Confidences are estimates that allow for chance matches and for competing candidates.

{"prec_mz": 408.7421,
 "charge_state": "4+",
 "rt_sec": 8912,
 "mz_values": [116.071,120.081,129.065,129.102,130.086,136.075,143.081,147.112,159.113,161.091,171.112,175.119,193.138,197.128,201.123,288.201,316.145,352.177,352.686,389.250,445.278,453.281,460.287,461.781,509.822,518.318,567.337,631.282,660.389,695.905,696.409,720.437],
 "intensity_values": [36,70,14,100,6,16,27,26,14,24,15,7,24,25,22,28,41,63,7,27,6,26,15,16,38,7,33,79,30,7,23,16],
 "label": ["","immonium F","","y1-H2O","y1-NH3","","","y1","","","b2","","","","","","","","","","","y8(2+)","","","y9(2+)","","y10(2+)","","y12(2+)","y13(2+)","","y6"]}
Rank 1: LGAASVDLGKLANKFK (prob. 0.99)
Modified residues: none; Theoretical neutral mass: 1630.9406 Da; Precursor error: -0.8 ppm; Protein match: Glyceraldehyde-3-phosphate dehydrogenase (gapB, Q88KZ0); Species: Pseudomonas putida; Precursor neutral mass: 1630.939 Da; Order taken from the database: L1-G2, S5-V6, G9-K10, L11-F15

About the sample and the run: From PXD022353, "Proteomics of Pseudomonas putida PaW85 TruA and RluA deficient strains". The sample analysed here came from Pseudomonas putida KT2440. Conditions of this sample: strain: PaW85 (KT2440 isogenic); material: whole cells; genotype: truA deletion; medium: M9 glucose + casamino acids; time: mid-log phase. Digestion enzyme: trypsin. Data were collected on LTQ Orbitrap XL.